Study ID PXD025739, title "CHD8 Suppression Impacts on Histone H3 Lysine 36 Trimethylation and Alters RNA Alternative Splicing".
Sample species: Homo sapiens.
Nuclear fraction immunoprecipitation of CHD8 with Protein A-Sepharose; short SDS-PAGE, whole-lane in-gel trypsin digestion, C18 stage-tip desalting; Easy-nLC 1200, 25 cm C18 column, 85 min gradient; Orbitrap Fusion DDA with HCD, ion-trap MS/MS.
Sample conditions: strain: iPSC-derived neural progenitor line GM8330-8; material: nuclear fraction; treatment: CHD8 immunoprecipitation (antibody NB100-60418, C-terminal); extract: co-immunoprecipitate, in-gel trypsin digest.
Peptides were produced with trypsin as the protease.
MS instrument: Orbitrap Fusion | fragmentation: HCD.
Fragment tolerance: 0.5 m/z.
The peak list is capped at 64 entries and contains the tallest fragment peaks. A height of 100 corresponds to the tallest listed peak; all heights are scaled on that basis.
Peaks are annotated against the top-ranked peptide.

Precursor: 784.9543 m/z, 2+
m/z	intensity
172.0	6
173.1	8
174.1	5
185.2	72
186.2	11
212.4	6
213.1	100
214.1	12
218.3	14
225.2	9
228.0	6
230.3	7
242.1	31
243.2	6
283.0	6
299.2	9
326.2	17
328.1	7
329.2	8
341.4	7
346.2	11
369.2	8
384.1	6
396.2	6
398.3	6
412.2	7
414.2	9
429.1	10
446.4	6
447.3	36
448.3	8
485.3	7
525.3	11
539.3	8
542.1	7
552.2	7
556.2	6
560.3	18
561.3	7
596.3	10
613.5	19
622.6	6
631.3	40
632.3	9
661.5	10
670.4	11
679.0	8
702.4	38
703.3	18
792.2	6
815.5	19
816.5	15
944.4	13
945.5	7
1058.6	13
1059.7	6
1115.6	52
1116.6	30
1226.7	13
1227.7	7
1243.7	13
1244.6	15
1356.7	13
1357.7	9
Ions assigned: 218.3 is y2 +AK; 346.2 is y3 +Q; 447.3 is y4 +T; 560.3 is y5 +L; 631.3 is y6 +A; 702.4 is y7 +A; 815.5 is y8 +L; 944.4 is y9 +Q[Deamidated]; 1058.6 is y10 +N; 1115.6 is y11 +G; 1243.7 is y12 +Q; 1356.7 is y13 +L; 679.0 is y13 2+; 213.1 is b2 +IV; 326.2 is b3 +L; 328.1 is y3-H2O; 329.2 is y3-NH3; 1226.7 is y12-NH3; 613.5 is y12-H2O 2+; 185.2 is a2; 448.3 is y4 13C; 561.3 is y5 13C; 632.3 is y6 13C; 703.3 is y7 13C; 945.5 is y9 13C; 1059.7 is y10 13C; 1116.6 is y11 13C; 1227.7 is y12-NH3 13C; 1357.7 is y13 13C
Possible sequences:
1. IVLQGNQ[Deamidated]LAALTQAK, probability 85%
2. IVLQGN[Deamidated]QLAALTQAK, probability 10%
Same sequence; the site is what is uncertain.
Monoisotopic mass: 1567.8934 Da
Intensity explained: 67%
Cleavages seen: 12 of 14
Source protein: Chromodomain-helicase-DNA-binding protein 8 (CHD8, Q9HCK8)
Residues: 314-328
Measured neutral mass: 1567.894 Da